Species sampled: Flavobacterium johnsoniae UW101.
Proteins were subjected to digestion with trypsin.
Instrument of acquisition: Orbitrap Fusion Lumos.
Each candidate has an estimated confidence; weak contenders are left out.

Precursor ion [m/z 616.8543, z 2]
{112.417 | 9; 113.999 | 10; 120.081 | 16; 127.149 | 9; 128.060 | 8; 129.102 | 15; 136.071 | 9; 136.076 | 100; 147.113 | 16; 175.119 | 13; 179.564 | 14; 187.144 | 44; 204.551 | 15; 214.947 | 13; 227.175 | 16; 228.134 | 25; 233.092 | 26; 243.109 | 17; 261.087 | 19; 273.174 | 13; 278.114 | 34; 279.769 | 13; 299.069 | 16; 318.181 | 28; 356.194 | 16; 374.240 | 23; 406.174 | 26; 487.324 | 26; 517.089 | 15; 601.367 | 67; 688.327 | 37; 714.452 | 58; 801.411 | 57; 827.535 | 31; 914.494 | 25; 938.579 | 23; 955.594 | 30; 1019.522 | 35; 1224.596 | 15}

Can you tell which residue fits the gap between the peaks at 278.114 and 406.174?
The spacing comes out at 128.060. That corresponds to glutamine (Q), residue mass 128.059.

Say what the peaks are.
147.113 (y1 +K), 374.240 (y3 +NL), 487.324 (y4 +L), 601.367 (y5 +N), 714.452 (y6 +I), 827.535 (y7 +L), 955.594 (y8 +Q), 278.114 (b2 +YN), 406.174 (b3 +Q), 129.102 (y1-H2O), 261.087 (b2-NH3), 227.175 (internal LI), 228.134 (internal IN), 243.109 (internal NQ), 356.194 (internal NQL), 136.076 (Imm-Y)

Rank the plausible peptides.
YNQLINLNLK (confidence 99%)

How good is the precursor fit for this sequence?
Theoretical m/z 616.8535; mass error +1.3 ppm.